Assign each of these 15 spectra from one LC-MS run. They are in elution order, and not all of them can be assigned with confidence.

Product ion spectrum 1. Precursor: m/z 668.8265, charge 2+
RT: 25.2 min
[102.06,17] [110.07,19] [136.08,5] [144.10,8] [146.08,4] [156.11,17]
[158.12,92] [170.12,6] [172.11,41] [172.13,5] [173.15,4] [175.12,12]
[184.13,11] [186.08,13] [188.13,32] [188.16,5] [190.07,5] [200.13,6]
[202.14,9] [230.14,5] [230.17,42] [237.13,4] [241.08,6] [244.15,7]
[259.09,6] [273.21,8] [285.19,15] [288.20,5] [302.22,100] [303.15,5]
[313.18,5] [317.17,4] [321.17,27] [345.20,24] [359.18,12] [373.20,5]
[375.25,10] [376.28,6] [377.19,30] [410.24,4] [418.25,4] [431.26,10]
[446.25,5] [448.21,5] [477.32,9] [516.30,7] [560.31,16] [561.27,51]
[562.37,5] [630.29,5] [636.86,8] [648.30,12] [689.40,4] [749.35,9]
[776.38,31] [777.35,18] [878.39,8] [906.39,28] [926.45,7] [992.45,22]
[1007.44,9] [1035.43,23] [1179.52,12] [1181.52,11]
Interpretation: [TMT6plex]-DTDSEEEIR[Methyl]
Certainty: toss-up, 45%
Alternatives: [TMT6plex]-DTDSEEE[Methyl]IR [toss-up, 40%]; something unlisted [long shot, 15%]
Precursor neutral mass: 1335.638 Da
Assigned peaks, assuming the first:
102.06: imm E
172.11: y1-NH3
230.17: cleaved tag
241.08: internal EE-H2O
259.09: internal EE
285.19: y2-NH3
302.22: y2
345.20: b1
418.25: a2
431.26: y3
446.25: b2
560.31: y4
561.27: b3
630.29: b4-H2O
648.30: b4
749.35: a5
776.38: y6
777.35: b5
878.39: a6
906.39: b6
992.45: y8
1007.44: a7
1035.43: b7

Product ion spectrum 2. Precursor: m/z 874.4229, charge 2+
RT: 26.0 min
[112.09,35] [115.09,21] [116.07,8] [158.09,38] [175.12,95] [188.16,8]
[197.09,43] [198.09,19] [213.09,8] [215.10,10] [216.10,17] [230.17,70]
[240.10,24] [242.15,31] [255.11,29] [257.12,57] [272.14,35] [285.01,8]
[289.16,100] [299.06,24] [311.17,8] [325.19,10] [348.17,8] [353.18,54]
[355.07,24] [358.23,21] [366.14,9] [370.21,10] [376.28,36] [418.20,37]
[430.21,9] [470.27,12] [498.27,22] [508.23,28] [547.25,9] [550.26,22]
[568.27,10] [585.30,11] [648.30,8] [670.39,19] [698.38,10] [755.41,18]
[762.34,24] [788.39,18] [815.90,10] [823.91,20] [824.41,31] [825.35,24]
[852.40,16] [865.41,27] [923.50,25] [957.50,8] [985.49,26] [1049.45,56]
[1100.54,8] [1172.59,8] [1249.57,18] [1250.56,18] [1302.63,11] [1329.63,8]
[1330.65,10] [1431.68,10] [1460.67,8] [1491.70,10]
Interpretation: [TMT6plex]-M[Dioxidation]DSTEPAYSEK[TMT6plex]
Certainty: long shot, 25%
Alternatives: something unlisted [likely, 75%]
Precursor neutral mass: 1746.831 Da
Assigned peaks:
230.17: cleaved tag
376.28: y1
508.23: b2
755.41: y4
825.35: b5
923.50: y6

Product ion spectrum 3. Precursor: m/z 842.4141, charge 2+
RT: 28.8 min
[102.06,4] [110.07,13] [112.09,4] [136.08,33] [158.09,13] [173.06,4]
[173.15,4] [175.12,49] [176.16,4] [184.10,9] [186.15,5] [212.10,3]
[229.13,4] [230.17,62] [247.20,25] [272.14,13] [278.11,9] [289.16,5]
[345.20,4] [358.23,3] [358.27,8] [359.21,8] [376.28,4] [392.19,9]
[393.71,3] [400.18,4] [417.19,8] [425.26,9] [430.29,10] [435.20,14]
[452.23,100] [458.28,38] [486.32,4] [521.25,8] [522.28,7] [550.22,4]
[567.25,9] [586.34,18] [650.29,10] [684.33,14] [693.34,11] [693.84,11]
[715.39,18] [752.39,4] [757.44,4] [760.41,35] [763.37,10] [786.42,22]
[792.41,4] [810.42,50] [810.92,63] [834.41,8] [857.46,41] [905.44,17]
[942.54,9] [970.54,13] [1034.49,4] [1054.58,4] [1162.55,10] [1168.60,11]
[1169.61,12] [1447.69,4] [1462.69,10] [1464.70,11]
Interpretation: [TMT6plex]-K[Succinyl]QEAAIM[Oxidation]DYNR
Certainty: very likely, 90%
Bonds covered: 10 of 10
From protein: Laminin subunit gamma-1 (Lamc1, P02468)
Taxon: Mus musculus
Precursor neutral mass: 1682.814 Da
Assigned peaks:
102.06: imm E
112.09: imm R-NH3
136.08: imm Y
158.09: y1-NH3
175.12: y1
230.17: cleaved tag
272.14: y2-NH3
278.11: internal YN
289.16: y2
400.18: internal QEAA
430.29: a1
435.20: y3-NH3
452.23: y3
458.28: b1
550.22: y4-NH3
567.25: y4
586.34: b2
650.29: y5-CH4SO
715.39: b3
763.37: y6-CH4SO
786.42: b4
810.42: prec-CH4SO++
810.92: prec-CH4SO++ 13C
834.41: y7-CH4SO
857.46: b5
905.44: y8-CH4SO
942.54: a6
970.54: b6
1034.49: y9-CH4SO
1162.55: y10-CH4SO
1168.60: b8-CH4SO
1169.61: b8-CH4SO 13C

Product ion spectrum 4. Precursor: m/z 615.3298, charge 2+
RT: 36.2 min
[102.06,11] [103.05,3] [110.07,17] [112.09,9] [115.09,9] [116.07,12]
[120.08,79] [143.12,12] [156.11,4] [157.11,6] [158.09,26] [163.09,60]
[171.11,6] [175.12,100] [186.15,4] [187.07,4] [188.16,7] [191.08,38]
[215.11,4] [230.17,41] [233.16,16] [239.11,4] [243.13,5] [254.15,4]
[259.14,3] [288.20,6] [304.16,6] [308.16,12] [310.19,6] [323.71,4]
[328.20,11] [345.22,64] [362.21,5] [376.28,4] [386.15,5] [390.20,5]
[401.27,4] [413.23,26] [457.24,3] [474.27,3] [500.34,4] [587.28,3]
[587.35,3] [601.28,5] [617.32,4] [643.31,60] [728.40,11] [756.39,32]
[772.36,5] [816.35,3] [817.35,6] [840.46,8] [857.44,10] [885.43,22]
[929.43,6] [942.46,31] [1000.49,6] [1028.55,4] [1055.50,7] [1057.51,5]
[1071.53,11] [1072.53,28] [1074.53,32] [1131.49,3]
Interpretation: [TMT6plex]-C[Carbamidomethyl]N[Ammonia-loss]GVLEGIR
Certainty: likely, 70%
Alternatives: something unlisted [long shot, 30%]
Precursor neutral mass: 1228.645 Da
Assigned peaks:
102.06: imm E
112.09: imm R-NH3
157.11: y1-H2O
158.09: y1-NH3
175.12: y1
230.17: cleaved tag
288.20: y2
328.20: y3-NH3
345.22: y3
362.21: a1
390.20: b1
457.24: y4-NH3
474.27: y4
587.35: y5
643.31: b4
728.40: a5
756.39: b5
840.46: y8
857.44: a6
885.43: b6
942.46: b7

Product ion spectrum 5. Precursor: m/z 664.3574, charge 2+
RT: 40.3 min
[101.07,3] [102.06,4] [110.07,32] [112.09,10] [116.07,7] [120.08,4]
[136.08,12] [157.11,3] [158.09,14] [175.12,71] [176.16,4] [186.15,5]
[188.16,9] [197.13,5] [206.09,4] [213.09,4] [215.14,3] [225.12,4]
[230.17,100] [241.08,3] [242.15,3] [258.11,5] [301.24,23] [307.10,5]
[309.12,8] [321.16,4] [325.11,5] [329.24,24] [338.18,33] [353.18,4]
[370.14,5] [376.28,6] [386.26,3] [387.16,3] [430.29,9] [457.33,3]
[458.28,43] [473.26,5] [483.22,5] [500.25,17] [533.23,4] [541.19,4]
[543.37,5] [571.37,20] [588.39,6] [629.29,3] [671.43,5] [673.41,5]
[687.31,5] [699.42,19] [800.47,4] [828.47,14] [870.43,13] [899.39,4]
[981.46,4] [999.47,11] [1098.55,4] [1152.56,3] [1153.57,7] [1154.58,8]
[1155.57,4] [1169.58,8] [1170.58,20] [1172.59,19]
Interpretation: [TMT6plex]-VELQELN[Ammonia-loss]DR
Certainty: likely, 75%
Alternatives: something unlisted [long shot, 25%]
Precursor neutral mass: 1326.700 Da
Assigned peaks:
101.07: imm Q
102.06: imm E
112.09: imm R-NH3
157.11: y1-H2O
158.09: y1-NH3
175.12: y1
230.17: cleaved tag
242.15: internal LQ
258.11: internal QE
301.24: a1
329.24: b1
370.14: y3-NH3
387.16: y3
430.29: a2
458.28: b2
483.22: y4-NH3
500.25: y4
543.37: a3
571.37: b3
629.29: y5
671.43: a4
699.42: b4
800.47: a5
828.47: b5
870.43: y7
981.46: y8-H2O
999.47: y8

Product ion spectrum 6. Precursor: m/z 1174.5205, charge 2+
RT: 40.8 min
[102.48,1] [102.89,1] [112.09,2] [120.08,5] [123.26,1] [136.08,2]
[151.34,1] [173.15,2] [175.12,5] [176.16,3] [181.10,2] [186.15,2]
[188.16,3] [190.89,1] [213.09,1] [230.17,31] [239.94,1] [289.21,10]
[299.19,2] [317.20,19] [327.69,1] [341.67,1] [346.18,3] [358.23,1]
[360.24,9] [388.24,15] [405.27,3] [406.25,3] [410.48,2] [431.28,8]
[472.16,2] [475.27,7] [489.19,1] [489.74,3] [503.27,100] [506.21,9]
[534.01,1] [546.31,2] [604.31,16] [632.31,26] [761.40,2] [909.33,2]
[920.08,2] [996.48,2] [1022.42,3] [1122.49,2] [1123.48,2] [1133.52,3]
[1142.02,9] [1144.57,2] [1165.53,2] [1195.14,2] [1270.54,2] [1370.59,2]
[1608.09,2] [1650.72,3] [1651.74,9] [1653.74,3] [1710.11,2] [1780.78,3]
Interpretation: [TMT6plex]-SADEPM[Oxidation]TTFVLC[Carbamidomethyl]NEC[Carbamidomethyl]GNR isolated at M+2
Certainty: very likely, 90%
Alternatives: [TMT6plex]-SADEP[Oxidation]MTTFVLC[Carbamidomethyl]NEC[Carbamidomethyl]GNR isolated at M+2 [long shot, 5%]
Bonds covered: 9 of 17
From protein: Transcription elongation factor A protein 3 (Tcea3, P23881)
Taxon: Mus musculus
Precursor neutral mass: 2347.026 Da (M+2 peak)
Assigned peaks, assuming the first:
112.09: imm R-NH3
120.08: imm F
175.12: y1
230.17: cleaved tag
289.21: a1
317.20: b1
346.18: y3
360.24: a2
388.24: b2
475.27: a3
489.19: y4-NH3
503.27: b3
506.21: y4
604.31: a4
632.31: b4
909.33: y7
1022.42: y8

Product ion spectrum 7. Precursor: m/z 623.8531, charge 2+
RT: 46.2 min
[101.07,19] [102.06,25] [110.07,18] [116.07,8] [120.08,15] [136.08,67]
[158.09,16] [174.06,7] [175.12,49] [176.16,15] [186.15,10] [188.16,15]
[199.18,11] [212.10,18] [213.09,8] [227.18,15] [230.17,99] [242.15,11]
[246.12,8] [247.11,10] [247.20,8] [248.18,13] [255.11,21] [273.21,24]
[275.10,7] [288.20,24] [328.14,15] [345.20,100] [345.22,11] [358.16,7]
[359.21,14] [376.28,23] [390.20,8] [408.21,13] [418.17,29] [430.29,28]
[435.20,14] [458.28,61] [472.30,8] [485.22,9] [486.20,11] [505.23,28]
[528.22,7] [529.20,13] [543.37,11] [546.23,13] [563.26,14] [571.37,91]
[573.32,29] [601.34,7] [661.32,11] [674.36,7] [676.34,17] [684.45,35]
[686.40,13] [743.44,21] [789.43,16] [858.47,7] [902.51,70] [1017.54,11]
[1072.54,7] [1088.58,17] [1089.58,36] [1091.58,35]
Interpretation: [TMT6plex]-DILIQYD[Dehydrated]R
Certainty: very likely, 90%
Bonds covered: 6 of 7
From protein: Small ribosomal subunit protein uS9 (Rps16, P14131)
Taxon: Mus musculus
Precursor neutral mass: 1245.692 Da
Assigned peaks:
101.07: imm Q
136.08: imm Y
158.09: y1-NH3
175.12: y1
199.18: internal IL-CO
227.18: internal IL
230.17: cleaved tag
242.15: internal IQ
255.11: y2-NH3
345.20: b1
418.17: y3-NH3
430.29: a2
435.20: y3
458.28: b2
543.37: a3
546.23: y4-NH3
563.26: y4
571.37: b3
676.34: y5
684.45: b4
789.43: y6
902.51: y7

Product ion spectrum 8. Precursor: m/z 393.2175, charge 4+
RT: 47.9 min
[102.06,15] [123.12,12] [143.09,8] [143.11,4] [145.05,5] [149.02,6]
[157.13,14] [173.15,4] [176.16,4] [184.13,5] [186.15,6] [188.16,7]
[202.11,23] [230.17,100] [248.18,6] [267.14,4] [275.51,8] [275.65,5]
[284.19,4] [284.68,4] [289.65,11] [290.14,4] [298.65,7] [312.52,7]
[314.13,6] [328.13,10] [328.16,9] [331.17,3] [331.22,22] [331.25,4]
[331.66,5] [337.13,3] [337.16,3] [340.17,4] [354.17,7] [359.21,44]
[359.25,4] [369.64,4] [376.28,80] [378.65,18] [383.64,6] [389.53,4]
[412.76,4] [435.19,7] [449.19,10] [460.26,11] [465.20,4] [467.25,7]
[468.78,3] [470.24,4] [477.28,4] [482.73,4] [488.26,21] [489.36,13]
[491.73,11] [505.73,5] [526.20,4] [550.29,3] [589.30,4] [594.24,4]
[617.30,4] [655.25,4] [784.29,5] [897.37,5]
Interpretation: [TMT6plex]-EEEELIALK[TMT6plex] + a calcium ion in place of two protons (+37.947 Da) (site open)
Certainty: very likely, 90%
Precursor neutral mass: 1568.841 Da
Assigned peaks:
102.06: imm E
230.17: cleaved tag
331.22: a1
359.21: b1
359.25: y1-NH3
376.28: y1
460.26: a2
470.24: b2-H2O
488.26: b2
489.36: y2
655.25: b3
784.29: b4
897.37: b5

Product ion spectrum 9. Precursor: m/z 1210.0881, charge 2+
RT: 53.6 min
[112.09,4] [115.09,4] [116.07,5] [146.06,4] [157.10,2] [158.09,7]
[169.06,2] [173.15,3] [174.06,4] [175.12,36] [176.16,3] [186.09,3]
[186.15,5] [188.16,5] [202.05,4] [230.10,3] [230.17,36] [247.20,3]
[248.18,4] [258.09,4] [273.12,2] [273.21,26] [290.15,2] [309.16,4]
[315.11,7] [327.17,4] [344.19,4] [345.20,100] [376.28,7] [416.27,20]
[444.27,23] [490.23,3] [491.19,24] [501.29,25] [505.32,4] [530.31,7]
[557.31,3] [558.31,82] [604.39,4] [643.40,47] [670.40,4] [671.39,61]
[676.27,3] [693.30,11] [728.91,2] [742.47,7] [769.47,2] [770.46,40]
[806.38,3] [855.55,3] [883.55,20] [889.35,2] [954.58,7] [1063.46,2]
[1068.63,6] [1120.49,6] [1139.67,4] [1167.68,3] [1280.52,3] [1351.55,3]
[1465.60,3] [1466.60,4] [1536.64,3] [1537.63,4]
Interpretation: [TMT6plex]-DVGGIVLANAC[Carbamidomethyl]GPC[Carbamidomethyl]IGQW[Dioxidation]DR
Certainty: very likely, 90%
Bonds covered: 16 of 19
From protein: Aconitate hydratase, mitochondrial (Aco2, Q99KI0)
Taxon: Mus musculus
Precursor neutral mass: 2418.162 Da
Assigned peaks:
112.09: imm R-NH3
157.10: internal VG
158.09: y1-NH3
175.12: y1
186.09: internal AN
230.10: internal PC[Carbamidomethyl]-CO
230.17: cleaved tag
258.09: internal PC[Carbamidomethyl]
273.12: y2-NH3
290.15: y2
315.11: internal C[Carbamidomethyl]GP
345.20: b1
416.27: a2
444.27: b2
491.19: y3-NH3
501.29: b3
530.31: a4
558.31: b4
643.40: a5
671.39: b5
693.30: y5
742.47: a6
770.46: b6
806.38: y6
855.55: a7
883.55: b7
954.58: b8
1063.46: y8
1068.63: b9
1120.49: y9
1139.67: b10
1280.52: y10
1351.55: y11
1465.60: y12
1466.60: y12 13C
1536.64: y13
1537.63: y13 13C

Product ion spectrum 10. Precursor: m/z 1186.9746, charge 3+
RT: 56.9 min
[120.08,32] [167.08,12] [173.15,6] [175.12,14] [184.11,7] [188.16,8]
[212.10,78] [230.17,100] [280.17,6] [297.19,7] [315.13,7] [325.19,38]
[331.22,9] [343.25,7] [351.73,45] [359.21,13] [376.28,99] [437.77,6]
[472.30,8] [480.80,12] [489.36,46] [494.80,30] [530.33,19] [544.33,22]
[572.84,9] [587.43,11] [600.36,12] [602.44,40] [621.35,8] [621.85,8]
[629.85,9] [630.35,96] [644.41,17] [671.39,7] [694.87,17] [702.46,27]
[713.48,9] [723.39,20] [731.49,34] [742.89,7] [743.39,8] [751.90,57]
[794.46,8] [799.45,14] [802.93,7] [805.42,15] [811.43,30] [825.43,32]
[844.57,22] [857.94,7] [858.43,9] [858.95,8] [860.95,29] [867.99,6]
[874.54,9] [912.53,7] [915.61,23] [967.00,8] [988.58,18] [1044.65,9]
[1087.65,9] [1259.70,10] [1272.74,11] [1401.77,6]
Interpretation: [TMT6plex]-K[TMT6plex]DATNVGDEGGFAPNILENNEALELLK[TMT6plex]
Certainty: very likely, 90%
Bonds covered: 21 of 26
From protein: Beta-enolase (Eno3, P21550)
Taxon: Mus musculus
Precursor neutral mass: 3557.902 Da
Termini: one end was not made by the enzyme
Assigned peaks:
120.08: imm F
184.11: internal PN-CO
212.10: internal PN
230.17: cleaved tag
315.13: internal NEA
325.19: internal PNI
351.73: b2++
376.28: y1
437.77: b4++
489.36: y2
494.80: b5++
544.33: b6++
572.84: b7++
587.43: b1
602.44: y3
621.35: b8-H2O++
621.85: b8-H2O++ 13C
630.35: b8++
694.87: b9++
702.46: b2
713.48: y4-H2O
723.39: b10++
731.49: y4
742.89: b11-H2O++
743.39: b11-NH3++
751.90: b11++
825.43: b12++
844.57: y5
860.95: b13++
874.54: b4
915.61: y6
988.58: b5
1044.65: y7
1087.65: b6
1259.70: b8
1272.74: y9
1401.77: y10

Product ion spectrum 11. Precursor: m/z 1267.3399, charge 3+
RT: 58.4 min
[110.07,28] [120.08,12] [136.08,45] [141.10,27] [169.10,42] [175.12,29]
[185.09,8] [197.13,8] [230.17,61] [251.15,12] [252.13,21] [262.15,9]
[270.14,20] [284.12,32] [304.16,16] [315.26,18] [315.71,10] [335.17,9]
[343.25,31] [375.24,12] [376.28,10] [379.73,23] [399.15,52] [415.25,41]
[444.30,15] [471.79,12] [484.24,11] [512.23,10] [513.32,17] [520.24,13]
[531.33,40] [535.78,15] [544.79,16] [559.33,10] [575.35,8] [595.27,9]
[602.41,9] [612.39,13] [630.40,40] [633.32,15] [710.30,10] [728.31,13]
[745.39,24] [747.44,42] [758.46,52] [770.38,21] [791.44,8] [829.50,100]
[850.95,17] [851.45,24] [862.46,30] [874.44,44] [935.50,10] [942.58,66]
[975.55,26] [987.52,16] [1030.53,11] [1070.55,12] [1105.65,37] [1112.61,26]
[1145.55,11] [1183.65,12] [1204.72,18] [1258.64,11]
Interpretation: [TMT6plex]-ITSVQAIYVPADDLTDPAPATTFAHLDATTVLSR
Certainty: near certain, 99%
Bonds covered: 19 of 33
From protein: ATP synthase F(1) complex catalytic subunit beta, mitochondrial (Atp5f1b, P56480)
Taxon: Mus musculus
Precursor neutral mass: 3798.998 Da
Termini: one end was not made by the enzyme
Assigned peaks:
110.07: imm H
120.08: imm F
136.08: imm Y
141.10: internal PA-CO
169.10: internal PA
175.12: y1
197.13: internal VP
230.17: cleaved tag
251.15: internal HL
252.13: internal PAT-H2O
262.15: y2
270.14: internal PAT
284.12: internal PAD
315.26: a1
343.25: b1
375.24: y3
399.15: internal PADD
415.25: internal TTVL
444.30: b2
512.23: internal PADDL
513.32: b3-H2O
531.33: b3
575.35: y5
602.41: a4
612.39: b4-H2O
630.40: b4
747.44: y7
758.46: b5
829.50: b6
850.95: y16++
851.45: y16++ 13C
862.46: y8
942.58: b7
975.55: y9
1105.65: b8
1112.61: y10
1183.65: y11
1204.72: b9

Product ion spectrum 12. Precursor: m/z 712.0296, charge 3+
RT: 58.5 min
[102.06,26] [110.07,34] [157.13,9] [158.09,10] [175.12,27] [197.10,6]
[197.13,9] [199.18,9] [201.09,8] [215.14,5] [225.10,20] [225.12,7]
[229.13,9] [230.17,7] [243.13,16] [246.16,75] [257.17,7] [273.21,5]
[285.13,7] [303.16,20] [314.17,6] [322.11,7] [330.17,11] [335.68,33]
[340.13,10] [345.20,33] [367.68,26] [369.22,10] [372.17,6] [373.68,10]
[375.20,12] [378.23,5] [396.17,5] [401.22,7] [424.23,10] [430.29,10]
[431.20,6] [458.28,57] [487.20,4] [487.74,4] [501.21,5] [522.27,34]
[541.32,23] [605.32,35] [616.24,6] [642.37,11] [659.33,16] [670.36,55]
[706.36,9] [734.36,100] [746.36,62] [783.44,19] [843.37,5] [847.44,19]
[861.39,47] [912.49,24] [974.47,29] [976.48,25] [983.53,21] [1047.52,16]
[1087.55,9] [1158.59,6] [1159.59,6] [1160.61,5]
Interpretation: [TMT6plex]-DLM[Oxidation]ELQ[Deamidated]ALIDSHFEAR
Certainty: near certain, 99%
Bonds covered: 15 of 15
From protein: Troponin T, fast skeletal muscle (Tnnt3, Q9QZ47)
Taxon: Mus musculus
Precursor neutral mass: 2133.067 Da
Assigned peaks:
102.06: imm E
110.07: imm H
158.09: y1-NH3
175.12: y1
197.10: internal SH-CO
201.09: internal Q[Deamidated]A
215.14: internal EL-CO
225.10: internal SH
225.12: internal EL-H2O
229.13: y2-NH3
230.17: cleaved tag
243.13: internal EL
246.16: y2
285.13: internal HF
314.17: internal LQ[Deamidated]A
322.11: internal DSH-H2O
330.17: y5++
340.13: internal DSH
345.20: b1
372.17: internal SHF
373.68: y6++
375.20: y3
430.29: a2
431.20: y7++
458.28: b2
487.20: internal DSHF
487.74: y8++
501.21: internal SHFE
522.27: y4
541.32: b3-CH4SO
605.32: b3
659.33: y5
670.36: b4-CH4SO
706.36: a4
734.36: b4
746.36: y6
783.44: b5-CH4SO
843.37: y7-H2O
847.44: b5
861.39: y7
912.49: b6-CH4SO
974.47: y8
976.48: b6
983.53: b7-CH4SO
1047.52: b7
1087.55: y9
1158.59: y10
1159.59: y10 13C
1160.61: b8

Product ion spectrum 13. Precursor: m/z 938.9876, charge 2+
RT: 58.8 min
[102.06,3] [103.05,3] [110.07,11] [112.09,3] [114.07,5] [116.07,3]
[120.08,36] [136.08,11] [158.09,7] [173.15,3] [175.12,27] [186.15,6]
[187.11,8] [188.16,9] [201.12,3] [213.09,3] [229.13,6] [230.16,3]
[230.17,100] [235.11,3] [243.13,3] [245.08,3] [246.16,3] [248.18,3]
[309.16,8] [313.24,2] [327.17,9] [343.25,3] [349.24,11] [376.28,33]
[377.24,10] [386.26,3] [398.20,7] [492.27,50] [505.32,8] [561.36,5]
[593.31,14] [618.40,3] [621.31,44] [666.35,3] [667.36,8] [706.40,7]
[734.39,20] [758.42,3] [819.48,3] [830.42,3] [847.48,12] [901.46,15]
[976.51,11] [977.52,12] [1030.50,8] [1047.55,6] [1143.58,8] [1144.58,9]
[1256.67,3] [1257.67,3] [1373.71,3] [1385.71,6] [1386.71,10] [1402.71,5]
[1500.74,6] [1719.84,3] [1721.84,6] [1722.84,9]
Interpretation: [TMT6plex]-FDEILEASD[Dehydrated]GIMVAR
Certainty: likely, 70%
Alternatives: [TMT6plex]-FDEILEAS[Dehydrated]DGIMVAR [long shot, 15%]; something unlisted [long shot, 15%]
From protein: Pyruvate kinase PKM (Pkm, P52480)
Taxon: Mus musculus
Precursor neutral mass: 1875.961 Da
Assigned peaks, assuming the first:
102.06: imm E
112.09: imm R-NH3
120.08: imm F
158.09: y1-NH3
175.12: y1
229.13: y2-NH3
230.17: cleaved tag
243.13: internal EI
245.08: internal DE
246.16: y2
349.24: a1
377.24: b1
492.27: b2
593.31: a3
621.31: b3
706.40: a4
734.39: b4
819.48: a5
830.42: y8
847.48: b5
901.46: y9
976.51: b6
977.52: b6 13C
1030.50: y10
1047.55: b7
1143.58: y11
1144.58: y11 13C
1256.67: y12
1257.67: y12 13C
1385.71: y13
1386.71: y13 13C
1500.74: y14

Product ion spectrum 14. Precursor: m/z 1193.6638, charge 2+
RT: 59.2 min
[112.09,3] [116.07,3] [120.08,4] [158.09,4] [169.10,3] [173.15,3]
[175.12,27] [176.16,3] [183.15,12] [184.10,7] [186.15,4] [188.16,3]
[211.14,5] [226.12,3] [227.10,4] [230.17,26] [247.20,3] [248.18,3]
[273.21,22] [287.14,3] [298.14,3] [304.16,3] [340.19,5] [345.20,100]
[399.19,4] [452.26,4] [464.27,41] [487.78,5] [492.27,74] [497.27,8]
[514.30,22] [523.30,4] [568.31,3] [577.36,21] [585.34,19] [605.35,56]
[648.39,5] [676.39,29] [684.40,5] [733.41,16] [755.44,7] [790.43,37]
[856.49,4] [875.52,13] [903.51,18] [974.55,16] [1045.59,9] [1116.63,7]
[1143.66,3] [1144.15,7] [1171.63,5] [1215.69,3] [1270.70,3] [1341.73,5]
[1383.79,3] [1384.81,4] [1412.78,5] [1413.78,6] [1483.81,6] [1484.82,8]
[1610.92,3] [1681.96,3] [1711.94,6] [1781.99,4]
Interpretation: [TMT6plex]-DFLAGGIAAAVSK[Succinyl]TAVAPIER
Certainty: very likely, 90%
Bonds covered: 18 of 20
From protein: ADP/ATP translocase 1 (Slc25a4, P48962)
Taxon: Mus musculus
Precursor neutral mass: 2385.313 Da
Assigned peaks:
112.09: imm R-NH3
120.08: imm F
158.09: y1-NH3
169.10: internal AP
175.12: y1
183.15: internal PI-CO
211.14: internal PI
230.17: cleaved tag
287.14: y2-NH3
304.16: y2
340.19: internal PIE
345.20: b1
464.27: a2
492.27: b2
497.27: y4-NH3
514.30: y4
568.31: y5-NH3
577.36: a3
585.34: y5
605.35: b3
648.39: a4
676.39: b4
684.40: y6
733.41: b5
755.44: y7
790.43: b6
856.49: y8
875.52: a7
903.51: b7
974.55: b8
1045.59: b9
1116.63: b10
1171.63: y10
1215.69: b11
1270.70: y11
1341.73: y12
1412.78: y13
1413.78: y13 13C
1483.81: y14
1484.82: y14 13C

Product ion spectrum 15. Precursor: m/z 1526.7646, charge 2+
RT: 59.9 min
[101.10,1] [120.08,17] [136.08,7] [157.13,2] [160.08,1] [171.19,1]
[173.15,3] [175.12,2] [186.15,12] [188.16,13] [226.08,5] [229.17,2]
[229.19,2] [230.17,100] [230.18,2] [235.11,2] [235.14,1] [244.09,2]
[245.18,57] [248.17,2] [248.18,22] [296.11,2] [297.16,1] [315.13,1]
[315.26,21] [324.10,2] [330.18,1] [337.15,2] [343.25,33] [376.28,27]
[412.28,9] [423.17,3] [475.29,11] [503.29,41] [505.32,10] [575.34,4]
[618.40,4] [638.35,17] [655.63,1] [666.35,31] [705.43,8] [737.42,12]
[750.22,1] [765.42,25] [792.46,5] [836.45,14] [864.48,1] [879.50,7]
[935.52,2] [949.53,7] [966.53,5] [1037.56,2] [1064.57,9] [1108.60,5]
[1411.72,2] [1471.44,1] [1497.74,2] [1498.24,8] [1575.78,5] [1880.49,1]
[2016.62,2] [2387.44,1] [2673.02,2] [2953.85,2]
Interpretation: [TMT6plex]-LC[Carbamidomethyl]YVALDFE[Methyl]QE[Methyl]M[Oxidation]ATAASSSSLEK[TMT6plex]
Certainty: likely, 80%
Alternatives: something unlisted [long shot, 20%]
Precursor neutral mass: 3051.515 Da
Assigned peaks:
120.08: imm F
136.08: imm Y
230.17: cleaved tag
296.11: internal C[Carbamidomethyl]Y-CO
315.26: a1
324.10: internal C[Carbamidomethyl]Y
343.25: b1
376.28: y1
423.17: internal C[Carbamidomethyl]YV
475.29: a2
503.29: b2
505.32: y2
618.40: y3
638.35: a3
666.35: b3
705.43: y4
737.42: a4
765.42: b4
792.46: y5
836.45: b5
879.50: y6
949.53: b6
966.53: y7
1037.56: y8
1064.57: b7
1108.60: y9

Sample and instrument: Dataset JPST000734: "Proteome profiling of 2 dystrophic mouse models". Sample: Mus musculus. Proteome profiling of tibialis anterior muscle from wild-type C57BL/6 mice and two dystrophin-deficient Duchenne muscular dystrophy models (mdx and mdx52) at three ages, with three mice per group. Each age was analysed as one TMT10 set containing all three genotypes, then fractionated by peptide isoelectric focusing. Conditions of this sample: strain: C57BL/6 background; material: tibialis anterior muscle; health: mixed: healthy and Duchenne muscular dystrophy models; time: 80 weeks of age; multiplexed genotypes: wild type, mdx, mdx52 (3 mice each); fraction: IEF fraction 23. The enzyme used for digestion was trypsin. Instrument = Q Exactive; fragmentation = HCD.